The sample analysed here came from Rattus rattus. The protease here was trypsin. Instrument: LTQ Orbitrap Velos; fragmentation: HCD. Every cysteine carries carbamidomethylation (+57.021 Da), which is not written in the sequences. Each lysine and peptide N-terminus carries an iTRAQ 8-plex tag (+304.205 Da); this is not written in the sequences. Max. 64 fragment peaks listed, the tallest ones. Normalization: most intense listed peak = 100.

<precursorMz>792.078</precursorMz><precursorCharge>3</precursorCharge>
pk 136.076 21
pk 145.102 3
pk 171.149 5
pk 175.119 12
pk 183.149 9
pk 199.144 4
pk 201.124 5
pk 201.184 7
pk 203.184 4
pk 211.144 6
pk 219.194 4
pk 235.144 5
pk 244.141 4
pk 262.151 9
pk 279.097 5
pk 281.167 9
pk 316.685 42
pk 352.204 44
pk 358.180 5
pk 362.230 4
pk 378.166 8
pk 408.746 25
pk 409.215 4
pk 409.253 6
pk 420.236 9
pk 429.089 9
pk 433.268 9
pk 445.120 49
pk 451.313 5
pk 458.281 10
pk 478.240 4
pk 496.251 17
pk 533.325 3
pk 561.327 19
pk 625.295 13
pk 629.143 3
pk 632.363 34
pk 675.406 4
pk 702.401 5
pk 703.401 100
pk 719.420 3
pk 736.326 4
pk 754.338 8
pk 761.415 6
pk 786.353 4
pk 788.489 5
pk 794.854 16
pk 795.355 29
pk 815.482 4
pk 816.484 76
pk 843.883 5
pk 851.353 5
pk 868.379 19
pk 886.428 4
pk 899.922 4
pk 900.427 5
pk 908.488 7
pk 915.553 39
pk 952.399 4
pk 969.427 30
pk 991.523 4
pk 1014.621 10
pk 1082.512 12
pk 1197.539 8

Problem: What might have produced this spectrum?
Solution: GAQAAIVVYDITNEESFSR
Assignment confidence: 99%

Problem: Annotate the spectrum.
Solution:
* 136.08 = Y immonium
* 171.15 = internal VV-CO
* 175.12 = y1
* 199.14 = internal VV
* 244.14 = y2-H2O
* 262.15 = y2
* 279.10 = internal YD
* 362.23 = b1
* 378.17 = internal VYD
* 409.22 = y3
* 433.27 = b2
* 478.24 = y4-H2O
* 496.25 = y4
* 533.33 = a3
* 561.33 = b3
* 625.30 = y5
* 632.36 = b4
* 675.41 = a5
* 703.40 = b5
* 736.33 = y6-H2O
* 754.34 = y6
* 788.49 = a6
* 816.48 = b6
* 851.35 = y7-NH3
* 868.38 = y7
* 915.55 = b7
* 952.40 = y8-NH3
* 969.43 = y8
* 1014.62 = b8
* 1082.51 = y9
* 1197.54 = y10

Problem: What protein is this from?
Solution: Ras-related protein Rab-5A (Rab5a, M0RC99, Rattus norvegicus), residues 92 to 110.

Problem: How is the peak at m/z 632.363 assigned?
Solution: m/z 632.363 represents b4, namely the first 4 residues (GAQA), charge 1+.

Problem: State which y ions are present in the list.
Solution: y1, y2, y3, y4, y5, y6, y7, y8, y9 and y10.